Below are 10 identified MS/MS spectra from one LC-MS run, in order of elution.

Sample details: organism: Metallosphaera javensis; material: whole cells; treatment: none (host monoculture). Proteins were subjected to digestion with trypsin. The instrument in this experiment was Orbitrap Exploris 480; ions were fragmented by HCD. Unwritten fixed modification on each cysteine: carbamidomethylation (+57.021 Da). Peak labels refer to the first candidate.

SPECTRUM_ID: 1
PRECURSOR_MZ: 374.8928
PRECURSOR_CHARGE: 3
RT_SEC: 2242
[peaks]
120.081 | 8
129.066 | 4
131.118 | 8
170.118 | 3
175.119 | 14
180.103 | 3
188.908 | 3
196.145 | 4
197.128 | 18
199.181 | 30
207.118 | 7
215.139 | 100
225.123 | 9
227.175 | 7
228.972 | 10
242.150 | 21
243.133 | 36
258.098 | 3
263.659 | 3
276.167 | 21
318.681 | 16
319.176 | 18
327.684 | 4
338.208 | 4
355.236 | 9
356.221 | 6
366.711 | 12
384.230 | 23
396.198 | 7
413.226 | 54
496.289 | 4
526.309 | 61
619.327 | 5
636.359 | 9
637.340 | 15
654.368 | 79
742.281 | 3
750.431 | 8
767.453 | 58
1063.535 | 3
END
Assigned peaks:
175.119 → y1
276.167 → y2
413.226 → y3
207.118 → y3^2
526.309 → y4
263.659 → y4^2
654.368 → y5
327.684 → y5^2
767.453 → y6
384.230 → y6^2
243.133 → b2
356.221 → b3
396.198 → y3-NH3
636.359 → y5-H2O
637.340 → y5-NH3
318.681 → y5-H2O^2
319.176 → y5-NH3^2
750.431 → y6-NH3
496.289 → y8-H2O^2
225.123 → b2-H2O
338.208 → b3-H2O
215.139 → a2
199.181 → int. IL-CO
227.175 → int. IL
242.150 → int. LQ
355.236 → int. ILQ
Putative peptide: LEILQIHTR [near certain]
Monoisotopic mass: 1121.6557 Da
Cleavages seen: 7 of 8
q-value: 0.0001

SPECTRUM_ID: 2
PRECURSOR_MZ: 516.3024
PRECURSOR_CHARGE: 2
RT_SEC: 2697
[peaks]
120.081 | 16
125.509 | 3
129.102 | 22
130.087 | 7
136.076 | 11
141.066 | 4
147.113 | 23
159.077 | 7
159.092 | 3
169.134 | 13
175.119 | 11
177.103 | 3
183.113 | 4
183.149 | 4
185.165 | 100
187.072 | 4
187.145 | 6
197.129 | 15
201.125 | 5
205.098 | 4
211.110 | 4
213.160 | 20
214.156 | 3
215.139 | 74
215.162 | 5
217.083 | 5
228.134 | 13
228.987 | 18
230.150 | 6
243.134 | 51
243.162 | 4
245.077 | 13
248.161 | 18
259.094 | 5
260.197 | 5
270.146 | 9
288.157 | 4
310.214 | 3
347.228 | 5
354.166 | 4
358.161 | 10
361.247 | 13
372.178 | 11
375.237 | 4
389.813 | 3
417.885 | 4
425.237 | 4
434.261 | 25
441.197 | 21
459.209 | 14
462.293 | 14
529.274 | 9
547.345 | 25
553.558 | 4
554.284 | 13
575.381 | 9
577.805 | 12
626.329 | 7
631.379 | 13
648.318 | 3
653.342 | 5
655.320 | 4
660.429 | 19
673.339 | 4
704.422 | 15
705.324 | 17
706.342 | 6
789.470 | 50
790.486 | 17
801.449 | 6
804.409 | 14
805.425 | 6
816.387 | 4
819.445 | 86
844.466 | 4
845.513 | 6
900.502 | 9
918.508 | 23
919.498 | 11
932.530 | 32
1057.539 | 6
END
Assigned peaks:
147.113 → y1
248.161 → y2
361.247 → y3
462.293 → y4
575.381 → y5
704.422 → y6
819.445 → y7
932.530 → y8
213.160 → b2
129.102 → y1-H2O
130.087 → y1-NH3
230.150 → y2-H2O
185.165 → a2
358.161 → int. LDE
459.209 → int. DELT
Putative peptide: VLDELTLTK [near certain]
Monoisotopic mass: 1030.5910 Da
Cleavages seen: 8 of 8
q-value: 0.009

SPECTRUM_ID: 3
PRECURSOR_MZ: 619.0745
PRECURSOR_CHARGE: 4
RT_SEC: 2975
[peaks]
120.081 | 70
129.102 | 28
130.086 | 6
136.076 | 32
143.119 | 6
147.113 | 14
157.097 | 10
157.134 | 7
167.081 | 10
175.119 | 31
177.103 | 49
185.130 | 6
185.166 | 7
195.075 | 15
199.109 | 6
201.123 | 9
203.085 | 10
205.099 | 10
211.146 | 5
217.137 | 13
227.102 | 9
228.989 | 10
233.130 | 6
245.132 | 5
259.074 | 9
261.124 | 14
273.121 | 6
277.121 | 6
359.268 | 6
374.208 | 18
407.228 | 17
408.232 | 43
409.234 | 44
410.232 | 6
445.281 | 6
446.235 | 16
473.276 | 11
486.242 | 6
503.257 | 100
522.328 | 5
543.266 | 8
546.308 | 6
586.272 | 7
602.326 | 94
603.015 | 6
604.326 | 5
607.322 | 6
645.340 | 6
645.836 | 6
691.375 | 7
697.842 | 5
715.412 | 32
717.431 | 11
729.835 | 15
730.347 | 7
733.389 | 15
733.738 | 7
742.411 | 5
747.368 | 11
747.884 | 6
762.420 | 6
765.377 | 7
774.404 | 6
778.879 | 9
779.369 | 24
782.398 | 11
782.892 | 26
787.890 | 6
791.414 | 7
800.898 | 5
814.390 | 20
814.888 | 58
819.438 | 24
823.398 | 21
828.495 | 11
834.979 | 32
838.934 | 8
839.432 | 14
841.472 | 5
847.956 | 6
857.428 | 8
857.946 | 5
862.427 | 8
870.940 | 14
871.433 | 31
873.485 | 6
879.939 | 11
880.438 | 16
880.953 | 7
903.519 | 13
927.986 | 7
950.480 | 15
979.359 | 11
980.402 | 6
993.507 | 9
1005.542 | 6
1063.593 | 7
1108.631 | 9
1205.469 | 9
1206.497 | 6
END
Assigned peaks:
175.119 → y1
446.235 → y4
503.257 → y5
602.326 → y6
715.412 → y7
828.495 → y8
834.979 → y17^2
903.519 → y18^2
733.389 → y21^3
787.890 → b14^2
823.398 → b15^2
879.939 → b16^2
273.121 → y2-NH3
259.074 → b2-NH3
729.835 → b13-NH3^2
778.879 → b14-H2O^2
779.369 → b14-NH3^2
814.390 → b15-H2O^2
814.888 → b15-NH3^2
870.940 → b16-H2O^2
871.433 → b16-NH3^2
129.102 → int. GV-CO
157.097 → int. GV
157.134 → int. AL-CO
177.103 → int. FG-CO
185.130 → int. AL
205.099 → int. FG
120.081 → immonium F
136.076 → immonium Y
880.438 → b16^2 iso1
Putative peptide: QM[+15.9949]YTQHGGVRPFGVALIVGGVDR [near certain]
Monoisotopic mass: 2472.2696 Da
Cleavages seen: 10 of 22
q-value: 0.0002

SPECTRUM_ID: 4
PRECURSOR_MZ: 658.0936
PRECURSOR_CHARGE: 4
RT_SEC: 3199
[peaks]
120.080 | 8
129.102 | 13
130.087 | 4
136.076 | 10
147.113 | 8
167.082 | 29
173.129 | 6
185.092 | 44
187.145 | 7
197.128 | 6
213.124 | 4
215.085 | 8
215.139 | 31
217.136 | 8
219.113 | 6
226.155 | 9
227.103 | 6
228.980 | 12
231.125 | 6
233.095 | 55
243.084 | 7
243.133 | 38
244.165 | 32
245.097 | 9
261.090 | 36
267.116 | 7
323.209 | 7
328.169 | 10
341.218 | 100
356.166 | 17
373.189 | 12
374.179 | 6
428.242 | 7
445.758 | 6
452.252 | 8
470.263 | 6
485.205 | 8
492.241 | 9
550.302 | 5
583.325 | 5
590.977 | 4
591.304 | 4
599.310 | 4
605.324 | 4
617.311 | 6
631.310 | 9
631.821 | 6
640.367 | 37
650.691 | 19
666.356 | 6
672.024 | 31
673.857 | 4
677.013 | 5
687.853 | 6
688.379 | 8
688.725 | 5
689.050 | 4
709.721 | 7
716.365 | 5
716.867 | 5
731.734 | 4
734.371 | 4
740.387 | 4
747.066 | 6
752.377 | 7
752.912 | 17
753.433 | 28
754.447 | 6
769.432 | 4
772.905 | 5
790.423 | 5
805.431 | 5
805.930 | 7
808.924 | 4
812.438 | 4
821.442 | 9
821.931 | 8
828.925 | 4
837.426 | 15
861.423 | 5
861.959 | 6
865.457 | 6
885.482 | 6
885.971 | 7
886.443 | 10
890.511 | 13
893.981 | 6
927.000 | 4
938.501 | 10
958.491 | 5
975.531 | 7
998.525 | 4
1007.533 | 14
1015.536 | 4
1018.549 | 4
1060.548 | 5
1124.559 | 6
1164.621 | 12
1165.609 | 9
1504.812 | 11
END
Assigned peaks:
147.113 → y1
244.165 → y2
341.218 → y3
470.263 → y4
640.367 → y6
890.511 → y8
445.758 → y8^2
583.325 → y10^2
1504.812 → y13
752.912 → y13^2
821.442 → y14^2
885.482 → y15^2
1007.533 → y17^2
672.024 → y17^3
709.721 → y18^3
790.423 → y20^3
261.090 → b2
374.179 → b3
129.102 → y1-H2O
130.087 → y1-NH3
226.155 → y2-H2O
323.209 → y3-H2O
452.252 → y4-H2O
812.438 → y14-H2O^2
975.531 → y17-CH4SO^2
998.525 → y17-H2O^2
356.166 → b3-H2O
485.205 → b4-H2O
861.423 → b14-H2O^2
233.095 → a2
215.139 → int. IE-CO
227.103 → int. PE
243.133 → int. IE
245.097 → int. PM[+15.9949]
373.189 → int. PM[+15.9949]K
752.377 → int. PELFQH
120.080 → immonium F
Putative peptide: EMIELPM[+15.9949]KHPELFQHLGIEPPK [near certain]
Monoisotopic mass: 2628.3444 Da
Cleavages seen: 14 of 21
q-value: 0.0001

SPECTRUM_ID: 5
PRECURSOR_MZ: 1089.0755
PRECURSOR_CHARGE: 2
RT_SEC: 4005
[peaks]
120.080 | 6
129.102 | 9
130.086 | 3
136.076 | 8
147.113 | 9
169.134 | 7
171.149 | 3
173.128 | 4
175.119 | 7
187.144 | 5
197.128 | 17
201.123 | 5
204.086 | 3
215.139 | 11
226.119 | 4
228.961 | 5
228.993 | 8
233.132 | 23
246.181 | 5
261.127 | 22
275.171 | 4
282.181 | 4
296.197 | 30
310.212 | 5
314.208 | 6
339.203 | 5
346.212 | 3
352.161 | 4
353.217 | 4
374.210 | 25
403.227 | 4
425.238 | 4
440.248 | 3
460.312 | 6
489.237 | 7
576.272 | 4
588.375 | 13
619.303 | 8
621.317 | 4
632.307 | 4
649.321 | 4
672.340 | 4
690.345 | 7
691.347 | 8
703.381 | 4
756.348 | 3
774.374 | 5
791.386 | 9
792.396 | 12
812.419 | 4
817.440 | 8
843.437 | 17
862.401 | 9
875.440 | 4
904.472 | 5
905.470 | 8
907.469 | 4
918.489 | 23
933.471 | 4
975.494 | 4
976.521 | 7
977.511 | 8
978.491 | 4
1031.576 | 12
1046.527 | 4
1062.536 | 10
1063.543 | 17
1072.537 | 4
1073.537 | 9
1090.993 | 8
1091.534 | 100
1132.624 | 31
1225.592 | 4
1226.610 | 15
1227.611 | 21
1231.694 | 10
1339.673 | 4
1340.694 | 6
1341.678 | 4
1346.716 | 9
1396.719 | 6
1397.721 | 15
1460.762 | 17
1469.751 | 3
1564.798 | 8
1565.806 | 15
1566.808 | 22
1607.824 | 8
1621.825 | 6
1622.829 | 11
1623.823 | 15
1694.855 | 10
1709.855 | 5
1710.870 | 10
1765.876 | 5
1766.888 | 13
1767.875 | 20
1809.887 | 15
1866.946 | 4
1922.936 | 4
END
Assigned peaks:
147.113 → y1
275.171 → y3
403.227 → y4
619.303 → y6
690.345 → y7
791.386 → y8
904.472 → y9
975.494 → y10
1062.536 → y11
1225.592 → y12
215.139 → b2
314.208 → b3
129.102 → y1-H2O
130.086 → y1-NH3
201.123 → y2-NH3
672.340 → y7-H2O
774.374 → y8-NH3
197.128 → b2-H2O
296.197 → b3-H2O
187.144 → a2
136.076 → immonium Y
Putative peptide: LTVVGSGPAGLYSALTASEQGAK [near certain]
Monoisotopic mass: 2176.1376 Da
Cleavages seen: 12 of 22
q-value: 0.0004

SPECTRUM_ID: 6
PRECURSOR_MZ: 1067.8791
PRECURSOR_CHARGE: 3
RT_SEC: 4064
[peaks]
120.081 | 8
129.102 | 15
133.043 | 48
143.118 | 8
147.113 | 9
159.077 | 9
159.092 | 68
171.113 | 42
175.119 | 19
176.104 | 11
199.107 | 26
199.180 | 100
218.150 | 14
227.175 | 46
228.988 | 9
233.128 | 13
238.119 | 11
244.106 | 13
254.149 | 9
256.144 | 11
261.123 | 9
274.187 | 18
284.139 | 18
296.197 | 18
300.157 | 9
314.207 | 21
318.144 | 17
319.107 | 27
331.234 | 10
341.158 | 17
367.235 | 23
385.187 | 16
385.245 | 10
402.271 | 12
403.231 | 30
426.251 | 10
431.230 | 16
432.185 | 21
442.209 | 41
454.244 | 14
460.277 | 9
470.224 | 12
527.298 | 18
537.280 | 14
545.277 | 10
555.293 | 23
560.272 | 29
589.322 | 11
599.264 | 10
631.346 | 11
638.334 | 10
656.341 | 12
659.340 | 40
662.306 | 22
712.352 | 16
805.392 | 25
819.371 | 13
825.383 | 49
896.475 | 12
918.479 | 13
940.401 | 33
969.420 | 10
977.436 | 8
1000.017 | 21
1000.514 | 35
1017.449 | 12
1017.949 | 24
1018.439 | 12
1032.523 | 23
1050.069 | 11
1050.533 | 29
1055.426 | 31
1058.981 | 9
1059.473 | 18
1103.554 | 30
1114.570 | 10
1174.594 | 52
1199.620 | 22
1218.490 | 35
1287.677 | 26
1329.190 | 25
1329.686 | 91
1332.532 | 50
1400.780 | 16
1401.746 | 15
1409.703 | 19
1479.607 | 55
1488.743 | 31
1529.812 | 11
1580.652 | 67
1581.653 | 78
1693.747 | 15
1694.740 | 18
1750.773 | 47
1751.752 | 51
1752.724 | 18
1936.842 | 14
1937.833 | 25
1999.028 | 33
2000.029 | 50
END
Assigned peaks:
147.113 → y1
218.150 → y2
331.234 → y3
460.277 → y4
589.322 → y5
918.479 → y8
1032.523 → y9
1103.554 → y10
1174.594 → y11
1287.677 → y12
1400.780 → y13
1529.812 → y14
1999.028 → y18
1000.017 → y18^2
1329.190 → y24^2
227.175 → b2
314.207 → b3
385.245 → b4
545.277 → b5
805.392 → b7
129.102 → y1-H2O
296.197 → b3-H2O
367.235 → b4-H2O
199.180 → a2
300.157 → int. GIE
318.144 → int. PYG
319.107 → int. SAC
431.230 → int. PYGI
470.224 → int. PEDK
560.272 → int. PYGIE
599.264 → int. PEDKE
659.340 → int. PYGIEV
712.352 → int. PEDKEL
133.043 → immonium C(cam)
1000.514 → y18^2 iso1
2000.029 → y18 iso1
Putative peptide: LISACPYGIEVPEDKELIAANLSEEEIAK [near certain]
Monoisotopic mass: 3200.6163 Da
Cleavages seen: 18 of 28
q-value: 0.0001

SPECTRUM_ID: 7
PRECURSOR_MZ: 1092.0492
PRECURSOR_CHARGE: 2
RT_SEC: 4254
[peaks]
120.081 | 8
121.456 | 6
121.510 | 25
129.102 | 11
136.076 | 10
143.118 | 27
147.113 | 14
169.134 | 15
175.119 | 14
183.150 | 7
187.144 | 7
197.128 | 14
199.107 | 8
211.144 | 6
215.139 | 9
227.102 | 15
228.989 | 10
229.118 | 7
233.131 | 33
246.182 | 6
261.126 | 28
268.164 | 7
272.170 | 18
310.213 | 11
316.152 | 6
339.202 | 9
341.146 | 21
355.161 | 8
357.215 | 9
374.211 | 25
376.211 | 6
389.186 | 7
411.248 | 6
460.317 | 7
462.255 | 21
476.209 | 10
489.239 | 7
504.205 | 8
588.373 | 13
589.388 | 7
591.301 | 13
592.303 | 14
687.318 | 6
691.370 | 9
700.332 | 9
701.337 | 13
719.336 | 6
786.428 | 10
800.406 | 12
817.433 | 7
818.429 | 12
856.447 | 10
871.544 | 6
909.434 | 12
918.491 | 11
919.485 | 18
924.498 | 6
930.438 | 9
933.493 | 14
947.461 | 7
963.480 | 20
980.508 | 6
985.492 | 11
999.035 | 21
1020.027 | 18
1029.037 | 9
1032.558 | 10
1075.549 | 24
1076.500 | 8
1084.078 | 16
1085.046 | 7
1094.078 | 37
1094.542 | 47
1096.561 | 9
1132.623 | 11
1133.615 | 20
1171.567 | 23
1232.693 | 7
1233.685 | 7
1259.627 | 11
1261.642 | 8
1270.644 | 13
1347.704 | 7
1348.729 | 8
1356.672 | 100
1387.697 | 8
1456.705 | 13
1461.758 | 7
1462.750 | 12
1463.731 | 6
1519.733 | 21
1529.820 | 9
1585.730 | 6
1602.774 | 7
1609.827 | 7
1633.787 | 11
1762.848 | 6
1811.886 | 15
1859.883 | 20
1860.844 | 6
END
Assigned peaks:
147.113 → y1
246.182 → y2
460.317 → y4
588.373 → y6
918.491 → y9
1132.623 → y11
261.126 → b2
374.211 → b3
489.239 → b4
129.102 → y1-H2O
197.128 → b2-CH4SO
310.213 → b3-CH4SO
233.131 → a2
120.081 → immonium F
Putative peptide: M[+15.9949]LIDSFNDVTITNDGATIVK [very likely]
Monoisotopic mass: 2182.0828 Da
Cleavages seen: 9 of 19
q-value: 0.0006

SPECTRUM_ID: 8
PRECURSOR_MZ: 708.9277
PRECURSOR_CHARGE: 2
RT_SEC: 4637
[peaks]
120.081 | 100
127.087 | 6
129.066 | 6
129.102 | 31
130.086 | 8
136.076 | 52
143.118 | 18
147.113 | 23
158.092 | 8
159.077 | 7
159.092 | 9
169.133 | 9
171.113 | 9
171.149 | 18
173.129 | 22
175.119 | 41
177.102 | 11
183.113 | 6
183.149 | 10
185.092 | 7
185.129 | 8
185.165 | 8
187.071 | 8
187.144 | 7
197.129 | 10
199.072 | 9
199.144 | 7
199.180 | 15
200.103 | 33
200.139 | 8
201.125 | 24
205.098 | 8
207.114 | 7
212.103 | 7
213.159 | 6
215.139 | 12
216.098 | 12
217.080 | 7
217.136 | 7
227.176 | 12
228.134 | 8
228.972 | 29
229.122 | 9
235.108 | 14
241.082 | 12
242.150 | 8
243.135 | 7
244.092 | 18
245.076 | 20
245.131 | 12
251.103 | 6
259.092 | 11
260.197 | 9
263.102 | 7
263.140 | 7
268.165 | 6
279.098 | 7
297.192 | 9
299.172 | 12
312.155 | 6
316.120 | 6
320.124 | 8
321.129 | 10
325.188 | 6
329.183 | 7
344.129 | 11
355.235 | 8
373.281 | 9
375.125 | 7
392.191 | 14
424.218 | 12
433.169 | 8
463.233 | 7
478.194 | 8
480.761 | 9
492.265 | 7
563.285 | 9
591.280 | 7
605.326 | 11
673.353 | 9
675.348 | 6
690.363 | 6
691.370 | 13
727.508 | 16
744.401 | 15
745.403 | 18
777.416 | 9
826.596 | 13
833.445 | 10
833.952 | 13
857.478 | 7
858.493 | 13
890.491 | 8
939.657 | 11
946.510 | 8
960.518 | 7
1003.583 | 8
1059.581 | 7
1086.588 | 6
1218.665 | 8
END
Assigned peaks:
147.113 → y1
260.197 → y2
373.281 → y3
727.508 → y7
939.657 → y9
129.066 → b2
244.092 → b3
478.194 → b5
591.280 → b6
129.102 → y1-H2O
130.086 → y1-NH3
216.098 → a3
563.285 → a6
136.076 → immonium Y
Putative peptide: AGDYALVGLALLLK [very likely]
Monoisotopic mass: 1415.8388 Da
Cleavages seen: 8 of 13
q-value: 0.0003

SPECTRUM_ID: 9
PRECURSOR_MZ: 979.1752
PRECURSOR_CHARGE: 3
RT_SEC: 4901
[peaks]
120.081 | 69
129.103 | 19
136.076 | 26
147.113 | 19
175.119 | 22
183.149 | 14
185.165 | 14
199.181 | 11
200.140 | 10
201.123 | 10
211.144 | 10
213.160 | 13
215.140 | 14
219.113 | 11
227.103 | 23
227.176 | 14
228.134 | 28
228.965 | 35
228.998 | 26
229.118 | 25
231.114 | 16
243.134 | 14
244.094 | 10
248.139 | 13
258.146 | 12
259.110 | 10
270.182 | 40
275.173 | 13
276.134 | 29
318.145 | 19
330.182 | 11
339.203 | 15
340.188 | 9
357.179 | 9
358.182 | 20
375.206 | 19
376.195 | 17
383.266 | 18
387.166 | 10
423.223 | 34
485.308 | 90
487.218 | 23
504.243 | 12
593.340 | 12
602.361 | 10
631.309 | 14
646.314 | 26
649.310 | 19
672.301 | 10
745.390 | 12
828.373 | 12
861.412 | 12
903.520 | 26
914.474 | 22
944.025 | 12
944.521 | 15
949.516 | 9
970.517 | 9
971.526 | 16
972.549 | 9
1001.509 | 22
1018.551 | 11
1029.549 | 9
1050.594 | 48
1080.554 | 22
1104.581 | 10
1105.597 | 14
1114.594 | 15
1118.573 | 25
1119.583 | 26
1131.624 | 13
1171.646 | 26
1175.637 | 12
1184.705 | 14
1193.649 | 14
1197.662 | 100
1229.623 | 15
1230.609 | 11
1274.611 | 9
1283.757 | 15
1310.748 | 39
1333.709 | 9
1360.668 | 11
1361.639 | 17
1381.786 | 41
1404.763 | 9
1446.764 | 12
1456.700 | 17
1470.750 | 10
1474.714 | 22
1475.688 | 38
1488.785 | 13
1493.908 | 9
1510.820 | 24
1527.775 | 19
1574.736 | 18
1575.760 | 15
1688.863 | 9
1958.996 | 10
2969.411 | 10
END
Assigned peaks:
147.113 → y1
275.173 → y2
485.308 → y4
1018.551 → y9
1131.624 → y10
1488.785 → y13
1958.996 → y17
1029.549 → y18^2
276.134 → b2
375.206 → b3
504.243 → b4
1274.611 → b22^2
129.103 → y1-H2O
258.146 → y2-NH3
944.521 → y8-NH3
1114.594 → y10-NH3
1470.750 → y13-H2O
259.110 → b2-NH3
358.182 → b3-NH3
487.218 → b4-NH3
861.412 → b7-NH3
248.139 → a2
339.203 → int. PIQ
120.081 → immonium F
136.076 → immonium Y
Putative peptide: QFVEFQVVPEMIGHYLGEFSIPIQK [near certain]
Monoisotopic mass: 2934.4990 Da
Cleavages seen: 12 of 24
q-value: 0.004

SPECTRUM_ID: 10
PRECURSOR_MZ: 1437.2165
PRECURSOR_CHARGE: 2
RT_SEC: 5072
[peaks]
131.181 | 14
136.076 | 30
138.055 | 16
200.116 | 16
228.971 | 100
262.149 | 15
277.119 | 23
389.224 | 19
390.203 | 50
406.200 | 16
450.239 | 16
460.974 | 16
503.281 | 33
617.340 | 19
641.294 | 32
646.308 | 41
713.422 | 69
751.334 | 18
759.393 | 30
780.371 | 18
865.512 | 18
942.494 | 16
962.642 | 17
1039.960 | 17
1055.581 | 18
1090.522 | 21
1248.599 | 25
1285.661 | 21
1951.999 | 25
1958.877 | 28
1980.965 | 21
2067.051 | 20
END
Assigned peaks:
503.281 → y4
713.422 → y6
942.494 → y8
1055.581 → y9
1285.661 → y11
1980.965 → y17
277.119 → b2
390.203 → b3
406.200 → int. ELY
136.076 → immonium Y
Putative peptide: FELYIAGVEFANAYTELNDPILQDK [very likely]
Monoisotopic mass: 2872.4171 Da
Cleavages seen: 8 of 24
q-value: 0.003